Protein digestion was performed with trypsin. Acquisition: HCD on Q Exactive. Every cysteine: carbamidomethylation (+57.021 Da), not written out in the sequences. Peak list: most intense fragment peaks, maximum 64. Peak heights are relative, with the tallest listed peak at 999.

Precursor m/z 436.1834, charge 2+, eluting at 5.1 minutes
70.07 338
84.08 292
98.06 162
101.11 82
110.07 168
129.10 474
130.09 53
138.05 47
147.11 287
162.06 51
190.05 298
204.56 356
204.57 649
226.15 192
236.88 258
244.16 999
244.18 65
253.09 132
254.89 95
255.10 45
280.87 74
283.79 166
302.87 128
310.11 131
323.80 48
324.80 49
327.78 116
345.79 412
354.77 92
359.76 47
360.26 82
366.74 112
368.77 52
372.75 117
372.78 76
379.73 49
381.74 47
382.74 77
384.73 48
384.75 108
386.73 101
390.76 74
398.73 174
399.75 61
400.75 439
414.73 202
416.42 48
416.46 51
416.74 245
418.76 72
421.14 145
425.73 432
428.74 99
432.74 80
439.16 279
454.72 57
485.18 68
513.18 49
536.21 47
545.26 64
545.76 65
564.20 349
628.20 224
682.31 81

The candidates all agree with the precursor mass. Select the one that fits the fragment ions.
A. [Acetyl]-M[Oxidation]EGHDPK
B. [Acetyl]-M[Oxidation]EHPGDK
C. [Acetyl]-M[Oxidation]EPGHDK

Best fit: A
Matched ions (b and y): 6 for A, 3 for B and 3 for C.

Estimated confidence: near certain, 98%
What each peak is: imm P at 70.07, imm K-NH3 at 84.08, imm K at 101.11, imm H at 110.07, y1-H2O at 129.10, y1-NH3 at 130.09, y1 at 147.11, a1 at 162.06, b1 at 190.05, y2-H2O at 226.15, y2 at 244.16, b2-CH4SO at 255.10, int GHD at 310.11, int EGHD at 439.16, a4 at 485.18, b4 at 513.18, b5-CH4SO at 564.20, b5 at 628.20, y6 at 682.31